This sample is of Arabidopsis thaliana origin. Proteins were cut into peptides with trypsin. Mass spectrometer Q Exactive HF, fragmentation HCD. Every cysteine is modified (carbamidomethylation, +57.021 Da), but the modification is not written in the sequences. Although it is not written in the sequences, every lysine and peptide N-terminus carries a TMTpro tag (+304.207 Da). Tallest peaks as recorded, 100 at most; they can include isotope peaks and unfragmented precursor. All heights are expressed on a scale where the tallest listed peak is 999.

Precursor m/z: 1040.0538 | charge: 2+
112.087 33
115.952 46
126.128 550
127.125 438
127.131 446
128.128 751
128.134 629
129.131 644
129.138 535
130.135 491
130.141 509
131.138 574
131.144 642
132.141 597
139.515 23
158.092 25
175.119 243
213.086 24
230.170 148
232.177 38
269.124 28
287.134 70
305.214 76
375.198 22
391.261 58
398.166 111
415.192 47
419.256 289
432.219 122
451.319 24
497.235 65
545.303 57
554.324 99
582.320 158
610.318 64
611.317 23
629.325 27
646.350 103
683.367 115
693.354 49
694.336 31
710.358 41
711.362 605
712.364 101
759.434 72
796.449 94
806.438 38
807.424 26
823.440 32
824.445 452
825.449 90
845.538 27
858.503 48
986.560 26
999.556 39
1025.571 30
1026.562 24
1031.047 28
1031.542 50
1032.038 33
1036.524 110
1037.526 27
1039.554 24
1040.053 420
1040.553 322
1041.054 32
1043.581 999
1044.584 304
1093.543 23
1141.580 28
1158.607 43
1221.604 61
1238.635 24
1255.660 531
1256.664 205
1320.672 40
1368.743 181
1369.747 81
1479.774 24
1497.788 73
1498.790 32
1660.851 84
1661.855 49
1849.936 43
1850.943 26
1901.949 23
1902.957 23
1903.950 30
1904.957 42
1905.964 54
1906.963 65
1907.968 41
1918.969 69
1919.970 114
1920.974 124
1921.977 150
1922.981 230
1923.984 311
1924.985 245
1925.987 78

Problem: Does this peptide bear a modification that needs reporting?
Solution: No modification to report.

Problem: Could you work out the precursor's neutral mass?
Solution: Computed: 2078.093 Da. Method: (m/z − 1.00728) × 2.

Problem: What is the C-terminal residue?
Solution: R (arginine).

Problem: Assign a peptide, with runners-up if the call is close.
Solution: NYELPDGQVITIGAER
Confidence: secure

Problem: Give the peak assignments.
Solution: immonium R-NH3 at 112.087 | tag reporter at 126.128 | tag reporter at 127.125 | tag reporter at 127.131 | tag reporter at 128.128 | tag reporter at 128.134 | tag reporter at 129.131 | tag reporter at 129.138 | tag reporter at 130.135 | tag reporter at 130.141 | tag reporter at 131.138 | tag reporter at 131.144 | tag reporter at 132.141 | y1-NH3 at 158.092 | y1 at 175.119 | internal PD at 213.086 | y2-NH3 at 287.134 | whole tag at 305.214 | y3 at 375.198 | a1 at 391.261 | internal PDGQ at 398.166 | y4-NH3 at 415.192 | b1 at 419.256 | y4 at 432.219 | internal PDGQV at 497.235 | y5 at 545.303 | a2 at 554.324 | b2 at 582.320 | internal PDGQVI at 610.318 | internal PDGQVI M+1 at 611.317 | y6-NH3 at 629.325 | y6 at 646.350 | a3 at 683.367 | b3-H2O at 693.354 | b3-NH3 at 694.336 | b3 at 711.362 | b3 M+1 at 712.364 | y7 at 759.434 | a4 at 796.449 | b4-H2O at 806.438 | b4-NH3 at 807.424 | b4 at 824.445 | b4 M+1 at 825.449 | y8 at 858.503 | y9 at 986.560 | y10-H2O at 1025.571 | p-H2O++ at 1031.047 | p-NH3++ at 1031.542 | p-NH3++ M+1 at 1032.038 | b6 at 1036.524 | b6 M+1 at 1037.526 | p++ at 1040.053 | p++ M+1 at 1040.553 | p++ M+2 at 1041.054 | y10 at 1043.581 | y10 M+1 at 1044.584 | b7 at 1093.543 | y11-NH3 at 1141.580 | y11 at 1158.607 | b8 at 1221.604 | y12-NH3 at 1238.635 | y12 at 1255.660 | y12 M+1 at 1256.664 | b9 at 1320.672 | y13 at 1368.743 | y13 M+1 at 1369.747 | y14-H2O at 1479.774 | y14 at 1497.788 | y14 M+1 at 1498.790 | y15 at 1660.851 | y15 M+1 at 1661.855

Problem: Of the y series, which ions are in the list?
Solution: y1, y3, y4, y5, y6, y7, y8, y9, y10, y11, y12, y13, y14 and y15.

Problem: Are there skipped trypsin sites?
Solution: No, none.